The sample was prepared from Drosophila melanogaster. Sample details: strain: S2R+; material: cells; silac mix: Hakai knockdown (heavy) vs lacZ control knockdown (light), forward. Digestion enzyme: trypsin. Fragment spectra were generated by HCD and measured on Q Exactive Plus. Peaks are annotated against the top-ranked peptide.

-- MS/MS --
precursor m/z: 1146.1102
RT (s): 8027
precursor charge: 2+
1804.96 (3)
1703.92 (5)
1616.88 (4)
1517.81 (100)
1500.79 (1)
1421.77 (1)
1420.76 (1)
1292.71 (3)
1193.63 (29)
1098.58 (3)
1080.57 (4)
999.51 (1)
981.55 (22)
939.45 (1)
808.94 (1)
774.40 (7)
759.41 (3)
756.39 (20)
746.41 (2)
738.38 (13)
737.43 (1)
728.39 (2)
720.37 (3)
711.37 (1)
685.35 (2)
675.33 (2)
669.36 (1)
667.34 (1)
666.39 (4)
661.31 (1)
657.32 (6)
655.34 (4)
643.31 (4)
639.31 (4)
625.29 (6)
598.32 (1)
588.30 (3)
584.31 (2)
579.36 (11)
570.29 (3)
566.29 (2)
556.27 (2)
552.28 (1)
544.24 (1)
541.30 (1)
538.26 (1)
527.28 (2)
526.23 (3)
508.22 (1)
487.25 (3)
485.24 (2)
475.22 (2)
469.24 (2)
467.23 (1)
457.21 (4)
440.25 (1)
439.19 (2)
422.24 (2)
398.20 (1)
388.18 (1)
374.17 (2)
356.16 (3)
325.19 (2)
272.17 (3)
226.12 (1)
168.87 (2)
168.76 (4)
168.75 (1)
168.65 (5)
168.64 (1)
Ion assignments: {"int PQ": 226.12, "y2": 272.17, "int VPQ": 325.19, "b5-H2O": 398.20, "int PQVP": 422.24, "b6-H2O": 469.24, "b6": 487.25, "b7-H2O": 570.29, "y5": 579.36, "b7": 588.30, "b8-H2O": 657.32, "y6": 666.39, "b8": 675.33, "y7": 737.43, "a9": 746.41, "b9-H2O": 756.39, "y14^2": 759.41, "b9": 774.40, "y15^2": 808.94, "y9": 981.55, "b11": 999.51, "b12-H2O": 1080.57, "b12": 1098.58, "y11": 1193.63, "y12": 1292.71, "y13": 1420.76, "y13 13C": 1421.77, "y14-NH3": 1500.79, "y14": 1517.81, "y15": 1616.88, "y16": 1703.92, "y17": 1804.96}
Best candidate: LSASGATSVPQVPDPFASPPLPR
Reliability: almost certain
Not ruled out: n/a
Mass error: +4.4 ppm; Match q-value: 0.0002; From protein: Sorting nexin (SH3PX1, Q9NCC3); Position in protein: 68-90; Observed mass: 2290.206 Da